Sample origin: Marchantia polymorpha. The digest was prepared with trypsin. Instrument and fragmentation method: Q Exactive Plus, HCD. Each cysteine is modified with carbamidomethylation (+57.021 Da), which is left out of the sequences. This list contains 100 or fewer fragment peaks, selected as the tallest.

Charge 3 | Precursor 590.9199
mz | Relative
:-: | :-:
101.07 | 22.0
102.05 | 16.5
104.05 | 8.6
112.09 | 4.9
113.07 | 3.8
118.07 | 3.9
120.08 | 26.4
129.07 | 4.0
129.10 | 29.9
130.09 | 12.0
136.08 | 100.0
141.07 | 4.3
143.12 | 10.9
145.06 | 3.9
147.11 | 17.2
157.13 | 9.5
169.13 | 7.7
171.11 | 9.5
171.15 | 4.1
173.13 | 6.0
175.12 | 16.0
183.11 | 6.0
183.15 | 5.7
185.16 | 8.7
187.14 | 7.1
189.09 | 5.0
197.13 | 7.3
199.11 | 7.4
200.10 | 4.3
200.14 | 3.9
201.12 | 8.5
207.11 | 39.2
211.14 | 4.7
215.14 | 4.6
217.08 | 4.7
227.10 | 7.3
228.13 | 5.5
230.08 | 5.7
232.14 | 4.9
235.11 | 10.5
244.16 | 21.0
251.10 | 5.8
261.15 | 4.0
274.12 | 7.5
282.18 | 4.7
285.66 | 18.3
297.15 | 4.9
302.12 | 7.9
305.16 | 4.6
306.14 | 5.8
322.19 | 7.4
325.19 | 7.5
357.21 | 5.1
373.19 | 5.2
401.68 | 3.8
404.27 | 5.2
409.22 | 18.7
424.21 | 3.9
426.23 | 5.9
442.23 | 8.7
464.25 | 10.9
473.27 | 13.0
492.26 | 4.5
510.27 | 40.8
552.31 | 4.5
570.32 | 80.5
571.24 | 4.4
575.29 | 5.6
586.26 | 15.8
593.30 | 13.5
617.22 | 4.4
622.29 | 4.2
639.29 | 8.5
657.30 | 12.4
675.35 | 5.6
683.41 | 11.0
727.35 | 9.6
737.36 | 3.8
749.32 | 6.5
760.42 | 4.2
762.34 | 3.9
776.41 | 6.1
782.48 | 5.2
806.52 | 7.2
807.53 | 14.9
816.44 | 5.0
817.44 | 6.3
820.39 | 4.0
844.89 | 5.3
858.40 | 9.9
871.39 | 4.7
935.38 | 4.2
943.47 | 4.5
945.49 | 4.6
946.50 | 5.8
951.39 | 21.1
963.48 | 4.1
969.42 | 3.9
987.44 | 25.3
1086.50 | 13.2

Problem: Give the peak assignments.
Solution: 101.07 (Imm-Q), 104.05 (Imm-M), 112.09 (Imm-R-NH3), 120.08 (Imm-F), 136.08 (Imm-Y), 171.11 (a2), 175.12 (y1), 199.11 (b2), 305.16 (y2-NH3), 322.19 (y2), 325.19 (int PVQ), 401.68 (y6-H2O 2+), 409.22 (y3), 426.23 (b4), 492.26 (y4-H2O), 510.27 (y4), 586.26 (b5), 593.30 (y5-CH4SO), 639.29 (y5-H2O), 657.30 (y5), 749.32 (b6), 871.39 (y7-CH4SO), 935.38 (y7), 951.39 (b8)

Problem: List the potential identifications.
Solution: TPVQCYSDYM(+15.99)TSFR
Estimated probability: 0.99

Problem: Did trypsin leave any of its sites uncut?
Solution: Missed cleavages: none.

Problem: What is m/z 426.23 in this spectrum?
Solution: The peak at m/z 426.23 is assigned to b4, which represents the first 4 residues (TPVQ), charge 1+.

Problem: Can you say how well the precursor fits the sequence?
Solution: Error -0.6 ppm vs. calculated m/z 590.9202.